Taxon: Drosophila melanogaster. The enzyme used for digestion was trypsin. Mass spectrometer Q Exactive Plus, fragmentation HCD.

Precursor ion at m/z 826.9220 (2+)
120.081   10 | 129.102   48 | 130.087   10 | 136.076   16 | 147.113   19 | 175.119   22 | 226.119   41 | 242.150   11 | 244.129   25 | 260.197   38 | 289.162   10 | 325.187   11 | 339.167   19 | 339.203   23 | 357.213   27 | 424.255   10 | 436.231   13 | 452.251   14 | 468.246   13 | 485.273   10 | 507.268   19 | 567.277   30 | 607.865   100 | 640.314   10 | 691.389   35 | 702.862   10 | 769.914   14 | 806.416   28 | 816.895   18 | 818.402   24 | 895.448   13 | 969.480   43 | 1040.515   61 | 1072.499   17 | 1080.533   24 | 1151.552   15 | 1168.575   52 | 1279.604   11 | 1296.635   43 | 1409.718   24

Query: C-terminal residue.
The residue is arginine (R).

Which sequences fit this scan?
  DKLQQAYDALAFNR	high

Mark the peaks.
175.119 -> y(1), 289.162 -> y(2), 436.231 -> y(3), 507.268 -> y(4), 691.389 -> y(6), 806.416 -> y(7), 969.480 -> y(8), 1040.515 -> y(9), 1168.575 -> y(10), 1296.635 -> y(11), 1409.718 -> y(12), 244.129 -> b(2), 357.213 -> b(3), 485.273 -> b(4), 1151.552 -> y(10)-NH3, 1279.604 -> y(11)-NH3, 640.314 -> y(11)-NH3++, 226.119 -> b(2)-H2O, 339.203 -> b(3)-H2O, 468.246 -> b(4)-NH3, 242.150 -> internal-LQ, 120.081 -> immonium F, 136.076 -> immonium Y